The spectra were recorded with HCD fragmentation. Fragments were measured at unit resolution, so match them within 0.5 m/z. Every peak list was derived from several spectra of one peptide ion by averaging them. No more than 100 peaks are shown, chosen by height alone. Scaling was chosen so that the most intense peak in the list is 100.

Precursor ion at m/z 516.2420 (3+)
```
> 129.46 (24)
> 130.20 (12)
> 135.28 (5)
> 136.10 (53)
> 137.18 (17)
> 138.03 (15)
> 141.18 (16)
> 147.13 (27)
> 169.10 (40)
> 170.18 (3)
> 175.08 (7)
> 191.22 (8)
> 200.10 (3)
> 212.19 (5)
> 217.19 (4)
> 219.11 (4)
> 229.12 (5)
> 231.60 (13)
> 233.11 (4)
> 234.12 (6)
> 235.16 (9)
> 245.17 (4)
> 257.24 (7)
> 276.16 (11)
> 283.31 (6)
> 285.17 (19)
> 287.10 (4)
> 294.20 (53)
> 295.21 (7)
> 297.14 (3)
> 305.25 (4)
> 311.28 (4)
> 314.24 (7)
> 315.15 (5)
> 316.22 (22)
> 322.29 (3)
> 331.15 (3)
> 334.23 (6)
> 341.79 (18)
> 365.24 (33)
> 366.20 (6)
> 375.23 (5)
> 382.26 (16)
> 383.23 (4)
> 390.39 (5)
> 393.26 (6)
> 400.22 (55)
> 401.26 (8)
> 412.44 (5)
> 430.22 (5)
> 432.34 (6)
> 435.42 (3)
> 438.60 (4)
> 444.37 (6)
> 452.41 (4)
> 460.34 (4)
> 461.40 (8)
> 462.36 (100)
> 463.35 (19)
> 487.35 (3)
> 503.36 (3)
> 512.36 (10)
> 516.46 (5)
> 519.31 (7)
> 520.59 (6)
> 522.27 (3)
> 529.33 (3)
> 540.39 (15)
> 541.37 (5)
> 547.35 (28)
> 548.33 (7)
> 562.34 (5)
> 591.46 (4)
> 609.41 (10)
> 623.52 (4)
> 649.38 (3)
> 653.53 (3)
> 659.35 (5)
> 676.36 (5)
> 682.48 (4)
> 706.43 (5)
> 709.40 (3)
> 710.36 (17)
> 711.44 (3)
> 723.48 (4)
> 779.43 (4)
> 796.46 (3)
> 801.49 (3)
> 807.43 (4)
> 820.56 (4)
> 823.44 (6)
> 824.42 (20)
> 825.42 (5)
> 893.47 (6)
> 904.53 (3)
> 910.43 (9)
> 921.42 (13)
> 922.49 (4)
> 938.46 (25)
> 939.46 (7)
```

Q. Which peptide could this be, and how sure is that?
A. DFHFYNNFPAFK
Certainty: high, 99%

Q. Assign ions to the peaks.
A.
130.20 → y(1)-NH3
136.10 → immonium Y
147.13 → y(1)
235.16 → a(2)
245.17 → b(2)-H2O
276.16 → y(2)-H2O
294.20 → y(2)
365.24 → y(3)
366.20 → y(3) isotope
382.26 → b(3)-H2O
383.23 → b(3)-H2O isotope
400.22 → b(3)
401.26 → b(3) isotope
444.37 → y(4)-H2O
462.36 → y(4)
463.35 → y(4) isotope
529.33 → b(4)-H2O
547.35 → b(4)
548.33 → b(4) isotope
609.41 → y(5)
710.36 → b(5)
711.44 → b(5) isotope
723.48 → y(6)
824.42 → b(6)
825.42 → b(6) isotope
921.42 → b(7)-NH3
922.49 → b(7)-NH3 isotope
938.46 → b(7)
939.46 → b(7) isotope

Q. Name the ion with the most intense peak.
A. The signal at m/z 462.36 is annotated y(4): the last 4 residues (PAFK), charge 1+.

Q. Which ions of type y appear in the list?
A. y1, y2, y3, y4, y5 and y6.